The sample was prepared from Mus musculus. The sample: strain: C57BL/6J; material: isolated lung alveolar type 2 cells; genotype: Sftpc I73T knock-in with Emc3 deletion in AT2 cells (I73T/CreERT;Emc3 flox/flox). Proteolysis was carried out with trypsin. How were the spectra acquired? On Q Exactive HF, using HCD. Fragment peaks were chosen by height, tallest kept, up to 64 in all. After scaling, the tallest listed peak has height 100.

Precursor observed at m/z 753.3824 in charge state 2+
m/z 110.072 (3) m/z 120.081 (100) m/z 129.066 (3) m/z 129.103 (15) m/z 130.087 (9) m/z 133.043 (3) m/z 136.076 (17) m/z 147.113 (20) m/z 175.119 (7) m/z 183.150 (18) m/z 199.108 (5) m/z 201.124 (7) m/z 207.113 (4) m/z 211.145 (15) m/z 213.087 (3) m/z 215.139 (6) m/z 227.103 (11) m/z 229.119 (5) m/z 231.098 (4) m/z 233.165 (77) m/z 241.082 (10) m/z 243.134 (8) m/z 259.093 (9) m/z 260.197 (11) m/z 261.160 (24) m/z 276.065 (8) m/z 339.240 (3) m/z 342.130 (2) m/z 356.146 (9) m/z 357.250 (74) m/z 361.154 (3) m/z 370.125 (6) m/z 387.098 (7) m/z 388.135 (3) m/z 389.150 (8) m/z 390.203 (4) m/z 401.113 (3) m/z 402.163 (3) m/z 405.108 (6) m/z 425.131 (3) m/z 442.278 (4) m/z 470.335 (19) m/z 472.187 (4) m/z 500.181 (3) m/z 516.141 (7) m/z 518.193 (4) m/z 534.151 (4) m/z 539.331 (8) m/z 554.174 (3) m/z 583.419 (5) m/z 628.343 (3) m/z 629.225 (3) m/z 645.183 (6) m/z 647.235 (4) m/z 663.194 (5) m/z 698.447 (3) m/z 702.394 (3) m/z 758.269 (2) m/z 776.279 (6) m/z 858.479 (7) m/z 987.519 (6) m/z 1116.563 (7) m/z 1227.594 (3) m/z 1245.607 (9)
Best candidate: FLEQ(deam)EC(cam)DILPLK
ID confidence: 99%
Formula: C68H108N14O22S
Calculated monoisotopic mass: 1504.7483 Da
Share of listed intensity explained: 79%
Cleavages seen: 10 of 11
Protein's organism: Mus musculus
Interpreted peaks:
y1 +K	147.113
y2 +L	260.197
y3 +P	357.250
y4 +L	470.335
y5 +I	583.419
y6 +D	698.447
y7 +C(cam)	858.479
y8 +E	987.519
y9 +Q(deam)	1116.563
y10 +E	1245.607
b2 +FL	261.160
b3 +E	390.203
y1-H2O	129.103
y1-NH3	130.087
y3-H2O	339.240
y10-H2O	1227.594
a2	233.165
internal LP-CO	183.150
internal DI-CO	201.124
internal LP	211.145
internal LE-CO	215.139
internal DI	229.119
internal EQ(deam)-CO	231.098
internal EQ(deam)-H2O	241.082
internal LE	243.134
internal EQ(deam)	259.093
internal C(cam)D	276.065
internal EQ(deam)E-H2O	370.125
internal EC(cam)D-H2O	387.098
internal EQ(deam)E	388.135
internal C(cam)DI	389.150
internal EC(cam)D	405.108
internal EC(cam)DI	518.193
internal Q(deam)EC(cam)D	534.151
Imm-F	120.081
Imm-C(cam)	133.043